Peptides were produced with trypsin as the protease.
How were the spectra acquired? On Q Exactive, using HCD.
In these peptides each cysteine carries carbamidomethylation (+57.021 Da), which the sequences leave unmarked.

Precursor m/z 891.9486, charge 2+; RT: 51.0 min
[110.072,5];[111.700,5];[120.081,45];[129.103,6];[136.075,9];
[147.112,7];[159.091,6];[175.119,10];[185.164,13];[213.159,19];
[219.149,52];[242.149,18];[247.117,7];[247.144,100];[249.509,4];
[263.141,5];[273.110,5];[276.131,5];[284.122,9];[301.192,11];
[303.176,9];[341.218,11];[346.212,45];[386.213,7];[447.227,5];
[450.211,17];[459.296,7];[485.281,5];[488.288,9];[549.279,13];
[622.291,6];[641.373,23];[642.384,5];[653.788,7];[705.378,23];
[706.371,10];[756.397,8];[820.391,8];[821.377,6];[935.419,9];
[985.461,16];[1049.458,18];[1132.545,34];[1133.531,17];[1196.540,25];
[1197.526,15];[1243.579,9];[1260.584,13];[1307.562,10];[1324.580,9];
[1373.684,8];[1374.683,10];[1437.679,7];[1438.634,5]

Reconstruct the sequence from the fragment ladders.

At charge 2+, a precursor m/z of 891.9486 gives a neutral mass of 1781.883 Da.

y-ion ladder, read starting at the C-terminus, from H2O plus a proton (19.018):
y1 175.119: +156.101 = R
y2 303.176: +128.057 = Q
y3 450.211: +147.035 = M(+15.99)
y4 549.279: +99.068 = V
y ion 705.378: +156.099 = a gap, perhaps R, or G + V
y ion 820.391: +115.013 = D
y ion 935.419: +115.028 = D
y ion 1049.458: +114.039 = N
y ion 1196.540: +147.082 = F
y ion 1324.580: +128.040 = Q
y ion 1437.679: +113.099 = L/I
The whole peptide (MH+) lies 345.21 above the last y ion, matching an unresolved gap

The b series goes from the N-terminus, and its starting value is a proton (1.007):
b2 247.144: +246.137 = a gap, perhaps F + V
b3 346.212: +99.068 = V
b4 459.296: +113.084 = L/I

Sequence with mass gaps: <gap 246.137>VLQFNDD<gap 156.099>VM[Oxidation]QR. Leu and Ile weigh the same, so both are written L.

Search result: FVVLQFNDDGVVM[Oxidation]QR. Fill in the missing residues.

FV weighs 246.137, for the gap of 246.137.
GV weighs 156.090, for the gap of 156.099.
The peptide's calculated mass is 1781.877 Da.

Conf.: very strong
Fragment matches: immonium F = 120.08 | y1 = 175.12 | int VL-CO = 185.16 | int VL = 213.16 | a2 = 219.15 | int LQ = 242.15 | b2 = 247.14 | y2 = 303.18 | int VLQ = 341.22 | b3 = 346.21 | y3-CH4SO = 386.21 | y3 = 450.21 | b4 = 459.30 | y4-CH4SO = 485.28 | int VLQF = 488.29 | y4 = 549.28 | y6-CH4SO = 641.37 | y11-H2O++ = 653.79 | y6 = 705.38 | y7-CH4SO = 756.40 | y7 = 820.39 | y8 = 935.42 | y9-CH4SO = 985.46 | y9 = 1049.46 | y10 = 1196.54 | y11-NH3 = 1307.56 | y11 = 1324.58 | y12-CH4SO = 1373.68 | y12-CH4SO 13C = 1374.68 | y12 = 1437.68